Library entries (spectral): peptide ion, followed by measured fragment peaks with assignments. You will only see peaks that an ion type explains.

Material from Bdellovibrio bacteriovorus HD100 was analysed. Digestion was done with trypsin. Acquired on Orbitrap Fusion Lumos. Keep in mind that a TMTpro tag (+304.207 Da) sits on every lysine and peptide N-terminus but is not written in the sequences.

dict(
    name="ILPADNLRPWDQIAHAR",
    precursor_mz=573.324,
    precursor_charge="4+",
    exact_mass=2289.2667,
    mass=[110.071, 175.119, 209.103, 227.629, 246.156, 280.140, 284.123, 284.172, 305.214, 339.686, 366.188, 383.214, 390.303, 398.167, 418.298, 437.223, 454.251, 499.260, 503.387, 531.382, 567.335, 587.304, 599.368, 625.328, 678.365, 681.871, 682.373, 695.393, 738.893, 796.407, 798.445, 823.415, 831.924, 862.474, 871.942, 880.451, 919.017, 928.543, 936.993, 1075.546, 1093.550],
    i=[5, 10, 7, 5, 7, 2, 6, 2, 17, 4, 5, 21, 23, 3, 100, 3, 48, 2, 4, 81, 14, 4, 8, 4, 13, 4, 5, 17, 22, 24, 41, 5, 32, 14, 6, 35, 2, 3, 3, 1, 12],
    ann=["H immonium", "y1+", "int(AH)", "y4++", "y2+", "int(AHA)", "int(PAD)", "y5++", "cleaved tag", "y6-NH3++", "y3-NH3+", "y3+", "a1+", "int(PADN)", "b1+", "y4-NH3+", "y4+", "int(DNLR)", "a2+", "b2+", "y5+", "y15+++", "b8++", "y10++", "y6-NH3+", "y11++", "b15+++", "y6+", "y12++", "y13++", "b11++", "y14-NH3++", "y14++", "b12++", "y15-NH3++", "y15++", "b13++", "b6+", "y16++", "y9-H2O+", "y9+"]
)
Confidence in the match: confident

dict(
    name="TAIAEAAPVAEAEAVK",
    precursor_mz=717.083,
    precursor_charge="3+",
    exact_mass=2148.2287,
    mass=[169.133, 197.128, 201.087, 268.165, 272.124, 305.213, 339.201, 397.207, 406.262, 451.320, 466.771, 468.244, 477.299, 550.388, 562.386, 590.383, 597.286, 600.350, 609.355, 621.425, 661.420, 732.456, 750.467, 762.468, 790.462, 821.504, 833.505, 861.499, 904.543, 914.526, 932.536, 950.547, 1021.583, 1029.594, 1120.654, 1128.660, 1199.690, 1217.705],
    i=[11, 11, 12, 21, 8, 3, 2, 22, 3, 61, 24, 9, 8, 38, 2, 25, 5, 4, 3, 28, 20, 4, 21, 1, 25, 13, 2, 36, 3, 5, 100, 8, 8, 1, 1, 6, 2, 5],
    ann=["int(PV-CO)", "int(PV)", "int(AE)", "int(APV)", "int(AEA)", "cleaved tag", "int(AAPV)", "int(PVAE)", "b1+", "y1+", "y6-H2O++", "int(PVAEA)", "b2+", "y2+", "a3+", "b3+", "int(PVAEAE)", "y9-H2O++", "y9++", "y3+", "b4+", "y4-H2O+", "y4+", "a5+", "b5+", "y5+", "a6+", "b6+", "a7+", "b7-H2O+", "b7+", "y6+", "y7+", "b8+", "y8+", "b9+", "b10+", "y9+"]
)
Confidence in the match: confident